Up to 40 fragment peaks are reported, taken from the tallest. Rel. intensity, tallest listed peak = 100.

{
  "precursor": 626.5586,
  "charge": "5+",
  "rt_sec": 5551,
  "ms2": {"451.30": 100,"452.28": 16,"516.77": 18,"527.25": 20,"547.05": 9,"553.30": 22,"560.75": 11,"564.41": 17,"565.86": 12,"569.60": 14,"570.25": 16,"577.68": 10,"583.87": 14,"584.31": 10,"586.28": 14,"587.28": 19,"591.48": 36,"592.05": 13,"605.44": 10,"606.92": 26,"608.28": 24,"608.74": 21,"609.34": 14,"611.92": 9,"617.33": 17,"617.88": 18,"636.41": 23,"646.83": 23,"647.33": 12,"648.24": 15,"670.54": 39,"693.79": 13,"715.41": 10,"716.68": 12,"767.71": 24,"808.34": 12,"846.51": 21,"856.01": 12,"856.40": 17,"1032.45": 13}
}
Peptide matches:
#1 [+304.2071]-FALPNAEILIHQPSAGLAGSASDIK[+304.2071] (0.90)
Share of listed intensity explained: 20%; Backbone bonds with an ion: 3 of 24; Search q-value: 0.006; Protein match: ATP-dependent Clp protease proteolytic subunit (clpP, A0A291Q7J5); Location: 114-138; Species: Streptomyces formicae; Measured neutral mass: 3127.757 Da
Peak identities:
- y1, 451.30
- y2, 564.41
- b3, 636.41
- b4-H2O, 715.41

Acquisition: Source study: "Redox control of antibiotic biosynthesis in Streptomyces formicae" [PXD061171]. This one is from Streptomyces formicae. Experimental condition: material: whole-cell biomass; medium: SFM agar; time: 5 days growth. The protein sample was treated with trypsin for digestion. The measurements used Orbitrap Eclipse as the mass spectrometer and CID for fragmentation. Fragment masses are of low resolution, good to about 0.5 m/z.